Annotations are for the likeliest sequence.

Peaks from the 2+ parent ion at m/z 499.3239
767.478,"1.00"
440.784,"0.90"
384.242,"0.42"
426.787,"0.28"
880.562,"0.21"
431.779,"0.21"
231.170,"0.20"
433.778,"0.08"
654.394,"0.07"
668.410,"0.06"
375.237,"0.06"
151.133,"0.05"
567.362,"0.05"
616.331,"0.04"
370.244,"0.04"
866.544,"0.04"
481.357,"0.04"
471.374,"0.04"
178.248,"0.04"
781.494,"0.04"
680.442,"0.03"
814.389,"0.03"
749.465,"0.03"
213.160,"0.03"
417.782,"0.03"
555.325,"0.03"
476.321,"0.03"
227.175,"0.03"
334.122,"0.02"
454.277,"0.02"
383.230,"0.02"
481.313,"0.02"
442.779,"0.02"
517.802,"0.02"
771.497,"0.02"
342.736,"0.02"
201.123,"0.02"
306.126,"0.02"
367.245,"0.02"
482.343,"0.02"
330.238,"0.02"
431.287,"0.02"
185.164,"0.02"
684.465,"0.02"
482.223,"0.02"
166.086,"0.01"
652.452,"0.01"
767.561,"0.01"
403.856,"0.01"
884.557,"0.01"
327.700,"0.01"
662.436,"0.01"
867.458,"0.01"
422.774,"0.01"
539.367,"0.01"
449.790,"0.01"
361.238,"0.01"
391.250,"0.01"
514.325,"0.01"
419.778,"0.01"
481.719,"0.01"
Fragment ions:
ion	m/z
b7+	767.478
b8++	440.784
b7++	384.242
b8+	880.562
b8-H2O++	431.779
y2+	231.170
y8-H2O++	433.778
int PRSITV	654.394
b6+	668.410
b7-H2O++	375.237
b5+	567.362
y8-H2O+	866.544
b7-H2O+	749.465
y2-H2O+	213.160
int PRSIT	555.325
b4+	454.277
y8++	442.779
int SI	201.123
b3+	367.245
y3+	330.238
y4+	431.287
y8+	884.557
a5+	539.367
Rank 1: IPRSITVLV
Est. probability: 99%
PTMs: none; Mass error: +0.1 ppm; Matched intensity: 76%; Cleavages seen: 7 of 8; Source protein: DNA replication licensing factor MCM7 (MCM7, P33993); Neutral mass: 996.633 Da; Stretches of unproven order: P2-R3

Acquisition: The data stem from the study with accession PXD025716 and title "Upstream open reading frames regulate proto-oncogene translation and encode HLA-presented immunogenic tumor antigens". Taxonomy: Homo sapiens. Immunopeptidome study searching for HLA class I ligands derived from upstream open reading frames (uORFs) in malignant and benign tissues to find tumor-associated antigens. This deposit holds only benign CD34-enriched hematopoietic progenitor cells from five donors, each measured in 3 to 5 technical replicate injections. Sample details: material: CD34-enriched hematopoietic progenitor cells from mobilized blood; clinical group: benign (no hematological malignancy); extract: HLA class I peptides (W6/32 immunoaffinity); method: nano-LC-MS/MS, Orbitrap Fusion Lumos, CID, positive. The peptides were analyzed without enzymatic digestion. MS/MS fragmentation: CID.